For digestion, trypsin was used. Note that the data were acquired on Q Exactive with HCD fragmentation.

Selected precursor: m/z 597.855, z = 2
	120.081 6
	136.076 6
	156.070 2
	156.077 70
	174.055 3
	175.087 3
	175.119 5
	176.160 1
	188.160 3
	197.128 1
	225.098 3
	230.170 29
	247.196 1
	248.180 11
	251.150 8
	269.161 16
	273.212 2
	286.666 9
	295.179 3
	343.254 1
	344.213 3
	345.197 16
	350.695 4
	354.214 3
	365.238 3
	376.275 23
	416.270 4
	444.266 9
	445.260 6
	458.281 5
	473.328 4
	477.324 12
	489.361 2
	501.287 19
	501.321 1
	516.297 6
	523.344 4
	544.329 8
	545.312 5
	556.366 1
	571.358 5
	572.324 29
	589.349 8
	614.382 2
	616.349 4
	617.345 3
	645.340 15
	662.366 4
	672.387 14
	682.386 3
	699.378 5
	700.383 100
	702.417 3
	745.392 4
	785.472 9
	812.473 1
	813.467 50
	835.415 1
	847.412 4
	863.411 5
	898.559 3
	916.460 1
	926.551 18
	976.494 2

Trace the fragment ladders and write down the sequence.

A neutral mass of 1193.695 Da follows from the precursor at m/z 597.855 with charge 2+.

b series read N-terminus first; origin at a proton (1.007):
b1 345.197: +344.190 = D with the terminal +229.16
b2 444.266: +99.069 = V
b3 501.287: +57.021 = G
b4 572.324: +71.037 = A
b5 700.383: +128.059 = Q
b6 813.467: +113.084 = L/I
b7 926.551: +113.084 = L/I
Beyond the last b ion, up to the whole peptide (MH+, less water): 250.14 = a gap that could be H + L/I

Sequence with mass gaps: (tmt)-DVGAQLL[250.14]. L stands for leucine or isoleucine, which have the same mass.

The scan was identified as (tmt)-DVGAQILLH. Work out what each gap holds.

250.14: LH, 250.143 by calculation
Total: 1193.697 Da calculated, 1193.695 Da from the precursor.

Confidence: firm, 99%
Fragment annotation: y1 (156.077), y2 (269.161), b1 (345.197), b2 (444.266), b3 (501.287), b4 (572.324), b5 (700.383), b6 (813.467), b7 (926.551), y2-H2O (251.150), a2 (416.270), a4 (544.329), a5 (672.387), a6 (785.472), a7 (898.559), whole tag (230.170)